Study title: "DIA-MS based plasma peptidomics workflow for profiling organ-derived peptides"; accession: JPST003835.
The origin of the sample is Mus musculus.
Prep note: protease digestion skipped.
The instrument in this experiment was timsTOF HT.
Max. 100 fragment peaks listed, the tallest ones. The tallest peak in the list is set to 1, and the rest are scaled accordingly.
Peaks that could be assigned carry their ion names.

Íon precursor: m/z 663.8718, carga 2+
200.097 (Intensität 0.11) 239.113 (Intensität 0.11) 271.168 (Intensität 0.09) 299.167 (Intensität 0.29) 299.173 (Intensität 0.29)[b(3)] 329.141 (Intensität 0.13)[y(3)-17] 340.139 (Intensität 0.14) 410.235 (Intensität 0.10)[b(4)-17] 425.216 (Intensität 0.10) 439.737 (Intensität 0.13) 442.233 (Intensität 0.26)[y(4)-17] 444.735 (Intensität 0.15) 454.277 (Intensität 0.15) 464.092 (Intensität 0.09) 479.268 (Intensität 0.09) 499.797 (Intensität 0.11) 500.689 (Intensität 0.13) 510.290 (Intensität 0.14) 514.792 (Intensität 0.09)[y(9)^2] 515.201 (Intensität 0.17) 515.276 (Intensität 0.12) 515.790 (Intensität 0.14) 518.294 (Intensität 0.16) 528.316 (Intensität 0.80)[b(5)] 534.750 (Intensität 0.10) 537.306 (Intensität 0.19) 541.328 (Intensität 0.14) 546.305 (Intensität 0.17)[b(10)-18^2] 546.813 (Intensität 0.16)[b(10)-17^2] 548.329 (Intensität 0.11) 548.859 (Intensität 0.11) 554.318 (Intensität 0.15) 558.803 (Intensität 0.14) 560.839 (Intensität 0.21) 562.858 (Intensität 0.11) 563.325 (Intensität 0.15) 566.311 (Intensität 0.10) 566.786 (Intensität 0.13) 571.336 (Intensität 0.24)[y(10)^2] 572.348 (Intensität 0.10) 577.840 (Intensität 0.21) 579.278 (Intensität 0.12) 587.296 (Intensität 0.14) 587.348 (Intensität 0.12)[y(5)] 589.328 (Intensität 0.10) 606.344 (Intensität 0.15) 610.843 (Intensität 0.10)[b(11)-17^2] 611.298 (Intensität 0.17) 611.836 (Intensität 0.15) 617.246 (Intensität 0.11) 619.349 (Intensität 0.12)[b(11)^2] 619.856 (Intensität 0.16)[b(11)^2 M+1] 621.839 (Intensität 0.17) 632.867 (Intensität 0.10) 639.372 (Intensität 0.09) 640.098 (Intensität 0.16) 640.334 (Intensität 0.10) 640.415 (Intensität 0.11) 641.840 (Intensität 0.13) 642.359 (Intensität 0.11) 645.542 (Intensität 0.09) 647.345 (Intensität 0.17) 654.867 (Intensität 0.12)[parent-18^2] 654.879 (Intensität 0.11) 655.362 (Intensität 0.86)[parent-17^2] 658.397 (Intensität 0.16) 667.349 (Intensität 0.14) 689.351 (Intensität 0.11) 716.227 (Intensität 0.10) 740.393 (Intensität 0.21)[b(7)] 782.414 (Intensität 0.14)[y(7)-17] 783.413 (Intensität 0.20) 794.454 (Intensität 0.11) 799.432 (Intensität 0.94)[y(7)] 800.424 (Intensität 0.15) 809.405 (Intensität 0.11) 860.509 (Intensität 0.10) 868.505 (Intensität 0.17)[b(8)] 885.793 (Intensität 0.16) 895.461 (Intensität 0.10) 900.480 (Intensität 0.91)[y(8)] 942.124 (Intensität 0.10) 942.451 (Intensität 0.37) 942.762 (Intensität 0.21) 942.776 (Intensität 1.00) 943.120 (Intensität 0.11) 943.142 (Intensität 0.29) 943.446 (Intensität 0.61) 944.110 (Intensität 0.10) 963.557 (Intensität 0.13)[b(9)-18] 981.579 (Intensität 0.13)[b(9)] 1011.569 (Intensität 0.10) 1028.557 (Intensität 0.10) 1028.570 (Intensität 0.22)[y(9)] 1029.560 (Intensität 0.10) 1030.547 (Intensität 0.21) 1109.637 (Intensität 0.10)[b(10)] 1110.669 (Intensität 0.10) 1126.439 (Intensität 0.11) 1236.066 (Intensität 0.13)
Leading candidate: NALKTPDKLQQA (almost certain, 99%)
Formula: C57H99N17O19
Monoisotopic mass: 1325.7303 Da
Explained intensity: 36%
Bonds covered: 9 of 11
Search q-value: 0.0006
Order taken from the database: N1-A2, P6-D7